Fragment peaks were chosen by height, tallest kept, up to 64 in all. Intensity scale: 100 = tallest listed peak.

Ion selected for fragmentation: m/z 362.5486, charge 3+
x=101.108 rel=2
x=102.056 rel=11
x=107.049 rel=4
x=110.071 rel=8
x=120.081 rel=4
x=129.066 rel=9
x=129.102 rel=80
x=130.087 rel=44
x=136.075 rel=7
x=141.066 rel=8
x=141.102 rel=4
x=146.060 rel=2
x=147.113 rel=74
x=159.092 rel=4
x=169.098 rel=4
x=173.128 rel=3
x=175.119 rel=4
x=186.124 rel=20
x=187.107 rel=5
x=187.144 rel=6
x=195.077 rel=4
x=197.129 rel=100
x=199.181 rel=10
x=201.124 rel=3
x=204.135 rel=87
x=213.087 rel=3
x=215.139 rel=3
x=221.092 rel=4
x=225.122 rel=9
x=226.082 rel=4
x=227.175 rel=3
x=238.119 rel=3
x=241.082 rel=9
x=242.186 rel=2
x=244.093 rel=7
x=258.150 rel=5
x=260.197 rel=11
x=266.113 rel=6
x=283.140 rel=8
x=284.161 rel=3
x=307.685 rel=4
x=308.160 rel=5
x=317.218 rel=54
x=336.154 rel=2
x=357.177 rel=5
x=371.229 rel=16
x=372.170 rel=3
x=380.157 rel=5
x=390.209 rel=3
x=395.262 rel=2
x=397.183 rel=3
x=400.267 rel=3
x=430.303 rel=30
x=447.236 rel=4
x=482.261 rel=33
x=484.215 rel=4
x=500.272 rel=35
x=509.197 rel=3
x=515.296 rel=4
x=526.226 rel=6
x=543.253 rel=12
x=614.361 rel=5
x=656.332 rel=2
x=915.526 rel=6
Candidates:
1. NGKNELLLGK - 0.99
Modified residues: none; Molecular formula: C47H84N14O15; Theoretical neutral mass: 1084.6241 Da; Precursor mass error: -0.1 ppm; Bonds covered: 5 of 9; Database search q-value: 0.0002
Peak assignments:
147.113	y1
204.135	y2
317.218	y3
430.303	y4
543.253	b5
656.332	b6
129.102	y1-H2O
130.087	y1-NH3
186.124	y2-H2O
187.107	y2-NH3
283.140	b3-NH3
397.183	b4-NH3
526.226	b5-NH3
357.177	int NEL
101.108	immonium K
102.056	immonium E

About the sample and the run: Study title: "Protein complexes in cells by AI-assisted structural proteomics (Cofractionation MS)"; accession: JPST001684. The sample was prepared from Bacillus subtilis subsp. subtilis str. 168. Sample conditions: strain: 168. Protease used: trypsin. Instrument: Q Exactive.